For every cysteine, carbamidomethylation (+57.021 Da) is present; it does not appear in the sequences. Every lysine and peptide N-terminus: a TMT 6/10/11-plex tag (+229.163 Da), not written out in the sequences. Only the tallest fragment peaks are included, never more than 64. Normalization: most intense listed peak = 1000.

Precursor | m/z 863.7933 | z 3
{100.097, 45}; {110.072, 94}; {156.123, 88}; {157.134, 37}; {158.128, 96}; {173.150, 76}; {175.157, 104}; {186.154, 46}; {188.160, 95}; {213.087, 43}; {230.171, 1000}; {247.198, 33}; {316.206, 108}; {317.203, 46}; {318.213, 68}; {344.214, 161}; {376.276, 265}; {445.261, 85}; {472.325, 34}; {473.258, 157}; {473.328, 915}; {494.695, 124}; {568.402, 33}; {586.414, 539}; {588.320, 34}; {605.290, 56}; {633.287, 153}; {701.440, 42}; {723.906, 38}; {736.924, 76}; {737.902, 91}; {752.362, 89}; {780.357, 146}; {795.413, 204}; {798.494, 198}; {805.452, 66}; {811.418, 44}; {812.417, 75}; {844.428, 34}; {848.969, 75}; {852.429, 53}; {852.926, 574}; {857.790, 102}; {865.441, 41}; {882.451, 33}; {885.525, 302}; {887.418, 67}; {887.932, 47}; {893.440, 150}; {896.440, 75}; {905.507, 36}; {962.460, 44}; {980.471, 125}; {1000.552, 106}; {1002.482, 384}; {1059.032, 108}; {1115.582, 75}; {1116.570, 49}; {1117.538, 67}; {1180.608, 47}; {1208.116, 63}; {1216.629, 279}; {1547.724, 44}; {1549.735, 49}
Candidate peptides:
1) NECFLSHKDDSPDLPK (confidence 99%)
Theoretical neutral mass: 2588.3513 Da
Precursor mass error: +2.6 ppm
Explained intensity: 78%
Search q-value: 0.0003
From protein: Albumin (ALB, P02769)
Protein positions: 123-138
Taxon: Bos taurus
Precursor neutral mass: 2588.358 Da
Residues whose order the peaks leave open: none
Interpreted peaks: intact tag = 230.171, y2 = 473.328, b10++ = 852.926, y3 = 586.414, b13++ = 1002.482, y6 = 885.525, y1 = 376.276, b9++ = 795.413, y5 = 798.494, b1 = 344.214, b2 = 473.258, b3 = 633.287, b5 = 893.440, b4 = 780.357, b6 = 980.471, b14++ = 1059.032, y7 = 1000.552, precursor-H2O+++ = 857.790, imm H = 110.072, b8++ = 737.902, a4 = 752.362, a2 = 445.261, y9++ = 736.924, y8 = 1115.582, b11++ = 896.440, y11++ = 848.969, b7 = 1117.538, y10++ = 805.452, a3 = 605.290, b11-NH3++ = 887.932, b6-H2O = 962.460, PD internal = 213.087, y4 = 701.440, a5 = 865.441, y12++ = 905.507, KDD internal = 588.320, y3-H2O = 568.402

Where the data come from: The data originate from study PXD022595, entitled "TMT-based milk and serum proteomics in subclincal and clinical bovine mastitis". Biological source: Bos taurus. Naturally occurring bovine mastitis was studied by quantifying milk and serum proteome changes in healthy cows, cows with subclinical mastitis and cows with clinical mastitis. Samples from individual cows were TMT sixplex labelled together with a pooled internal standard and analysed by shotgun LC-MS/MS; these runs are the serum sets. BCA protein assay; 35 µg protein reduced (DTT), alkylated (IAA), acetone-precipitated, trypsin-digested; TMT sixplex labelling with pooled internal standard; DDA LC-MS/MS on Q Exactive. Conditions of this sample: material: serum. Protein digestion was performed with trypsin. Instrument used: Q Exactive.